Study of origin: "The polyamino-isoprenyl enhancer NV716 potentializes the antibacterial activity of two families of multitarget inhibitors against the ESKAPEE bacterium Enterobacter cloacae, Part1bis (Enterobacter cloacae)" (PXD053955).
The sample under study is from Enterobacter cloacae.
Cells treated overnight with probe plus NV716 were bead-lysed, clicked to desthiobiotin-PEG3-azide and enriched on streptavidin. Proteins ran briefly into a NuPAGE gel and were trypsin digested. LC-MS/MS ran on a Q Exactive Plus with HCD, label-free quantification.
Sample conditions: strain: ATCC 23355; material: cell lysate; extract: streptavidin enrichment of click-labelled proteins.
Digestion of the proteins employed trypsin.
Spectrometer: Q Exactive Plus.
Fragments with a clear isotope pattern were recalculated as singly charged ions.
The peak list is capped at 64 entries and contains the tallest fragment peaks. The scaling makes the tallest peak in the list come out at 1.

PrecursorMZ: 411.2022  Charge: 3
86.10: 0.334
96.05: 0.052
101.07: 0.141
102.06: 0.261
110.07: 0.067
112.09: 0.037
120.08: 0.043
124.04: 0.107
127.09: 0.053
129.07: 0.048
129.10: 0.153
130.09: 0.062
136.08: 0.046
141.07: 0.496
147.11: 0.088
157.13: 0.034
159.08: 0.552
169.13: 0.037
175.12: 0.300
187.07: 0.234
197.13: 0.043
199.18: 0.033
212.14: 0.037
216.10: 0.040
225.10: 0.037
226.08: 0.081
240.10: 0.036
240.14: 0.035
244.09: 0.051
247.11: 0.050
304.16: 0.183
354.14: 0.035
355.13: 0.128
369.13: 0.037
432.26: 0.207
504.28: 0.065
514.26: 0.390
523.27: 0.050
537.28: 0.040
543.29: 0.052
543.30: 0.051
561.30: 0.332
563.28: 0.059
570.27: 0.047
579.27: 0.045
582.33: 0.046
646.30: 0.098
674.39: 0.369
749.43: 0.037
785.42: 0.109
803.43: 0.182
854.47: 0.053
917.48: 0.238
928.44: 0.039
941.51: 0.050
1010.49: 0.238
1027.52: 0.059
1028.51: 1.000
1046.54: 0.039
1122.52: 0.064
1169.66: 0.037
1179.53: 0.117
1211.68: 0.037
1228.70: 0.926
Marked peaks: y1 +R 175.12, y2 +E 304.16, y3 +K 432.26, y4 +E 561.30, y5 +L 674.39, y6 +E 803.43, y7 +N 917.48, y8^2+ +Q 523.27, b2 +GE 187.07, b8 928.44, y4-18 543.29, y6-18 785.42, y8-18 1027.52, y8-17 1028.51, y8-18^2+ 514.26, a2 159.08, internal NE-28 216.10, internal NE-18 226.08, internal NE 244.09, immonium L/I 86.10, immonium Q 101.07, immonium E 102.06, immonium R-17 112.09
Proposed sequence: GEQNELEKER
Probability correct: 0.99
Could also be: none
Monoisotopic mass: 1230.5840 Da; Explained intensity: 58%; Order taken from the database: G1-E2